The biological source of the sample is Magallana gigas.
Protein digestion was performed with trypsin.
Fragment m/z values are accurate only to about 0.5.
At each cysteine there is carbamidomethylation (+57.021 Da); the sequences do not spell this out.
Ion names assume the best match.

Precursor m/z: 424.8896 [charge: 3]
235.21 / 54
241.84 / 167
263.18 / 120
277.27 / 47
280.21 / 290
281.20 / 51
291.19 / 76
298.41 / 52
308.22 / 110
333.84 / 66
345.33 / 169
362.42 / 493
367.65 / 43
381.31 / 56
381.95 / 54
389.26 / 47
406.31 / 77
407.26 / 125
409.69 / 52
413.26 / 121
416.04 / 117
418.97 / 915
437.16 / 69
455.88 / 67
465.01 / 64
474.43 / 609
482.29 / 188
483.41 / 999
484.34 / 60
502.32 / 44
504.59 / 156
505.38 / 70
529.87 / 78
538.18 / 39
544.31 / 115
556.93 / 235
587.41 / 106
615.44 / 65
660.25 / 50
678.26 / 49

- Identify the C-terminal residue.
  Arginine, symbol R.

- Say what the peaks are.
  345.33,y3
482.29,y4
298.41,y5++
333.84,y6++
362.42,y7++
483.41,y9++
556.93,y10++
308.22,b2
437.16,b3
678.26,b6
474.43,y9-H2O++
280.21,a2
241.84,y4++ or y7+++

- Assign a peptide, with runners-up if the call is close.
  CFELGALHGLR [0.99]

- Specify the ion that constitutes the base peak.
  At m/z 483.41 the ion is y9++, which denotes the last 9 residues (ELGALHGLR), charge 2+.

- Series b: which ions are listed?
  b2, b3 and b6.

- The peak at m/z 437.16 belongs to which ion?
  m/z: 437.16 | Ion: b3 | Description: the first 3 residues (CFE), charge 1+

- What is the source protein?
  Uncharacterized protein C20orf26 (CGI_10010637, K1QYA6), residues 255 to 265; number of other genes with the same peptide: 1.